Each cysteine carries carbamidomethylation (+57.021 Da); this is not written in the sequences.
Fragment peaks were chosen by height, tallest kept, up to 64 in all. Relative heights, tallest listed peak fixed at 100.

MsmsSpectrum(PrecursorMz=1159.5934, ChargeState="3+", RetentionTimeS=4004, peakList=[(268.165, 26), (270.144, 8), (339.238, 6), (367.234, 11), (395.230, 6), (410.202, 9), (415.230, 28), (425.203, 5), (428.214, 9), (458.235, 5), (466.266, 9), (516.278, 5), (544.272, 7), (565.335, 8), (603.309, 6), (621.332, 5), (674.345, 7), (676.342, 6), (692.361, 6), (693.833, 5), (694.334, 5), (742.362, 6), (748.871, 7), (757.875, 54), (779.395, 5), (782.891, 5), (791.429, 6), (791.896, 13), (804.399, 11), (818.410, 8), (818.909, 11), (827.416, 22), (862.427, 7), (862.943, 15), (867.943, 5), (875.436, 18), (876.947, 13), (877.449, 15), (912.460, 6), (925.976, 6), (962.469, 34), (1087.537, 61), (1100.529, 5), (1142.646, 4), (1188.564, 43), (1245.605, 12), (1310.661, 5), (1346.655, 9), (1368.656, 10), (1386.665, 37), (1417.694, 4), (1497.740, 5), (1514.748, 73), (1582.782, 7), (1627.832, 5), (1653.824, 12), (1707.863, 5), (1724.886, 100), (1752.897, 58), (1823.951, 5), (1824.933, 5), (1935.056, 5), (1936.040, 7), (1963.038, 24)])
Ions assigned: y4+ 415.230; y5+ 516.278; y6+ 603.309; y7+ 674.345; y9+ 862.427; y11+ 1087.537; y11++ 544.272; y13+ 1245.605; y14+ 1346.655; y15+ 1417.694; y16+ 1514.748; y16++ 757.875; y17+ 1627.832; y18+ 1724.886; y18++ 862.943; y19+ 1823.951; b4+ 458.235; b6+ 676.342; b7+ 804.399; b8+ 875.436; b9+ 962.469; b11+ 1188.564; b13+ 1386.665; b13++ 693.833; b14++ 742.362; b15+ 1582.782; b15++ 791.896; b16+ 1653.824; b16++ 827.416; b17+ 1752.897; b17++ 876.947; b19+ 1963.038; y16-H2O++ 748.871; y18-NH3+ 1707.863; b13-H2O+ 1368.656; b15-H2O++ 782.891; b16-H2O++ 818.410; b16-NH3++ 818.909; b17-H2O++ 867.943; internal PVA 268.165; internal PAT 270.144; internal PVAV 367.234; internal PTPV 395.230; internal PEPT 425.203; internal PATSA 428.214; internal PTPVA 466.266; internal PTPVAV 565.335; b13++ isotope 694.334; b17++ isotope 877.449
Matches:
  RVSDAFQASPEPTPVAVPIPATSAPQSTASTPGNK (very high)
PTMs: none; Elemental formula: C151H242N42O52; Calculated monoisotopic mass: 3475.7583 Da; Cleavages seen: 22 of 34; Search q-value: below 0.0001; Source protein: Polymer-forming cytoskeletal protein (Esi_0172_0013, D7FMX5); Protein positions: 33-67; Taxon: Ectocarpus siliculosus

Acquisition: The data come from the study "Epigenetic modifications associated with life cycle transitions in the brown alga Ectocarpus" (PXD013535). The origin of the sample is Ectocarpus siliculosus. Recorded for this sample: strain: Ec32; material: histones from isolated nuclei; extract: acid-extracted histones, SDS-PAGE gel band, protease digest. The protease here was trypsin. Peptides were fragmented with HCD and the spectra were recorded on Q Exactive HF-X.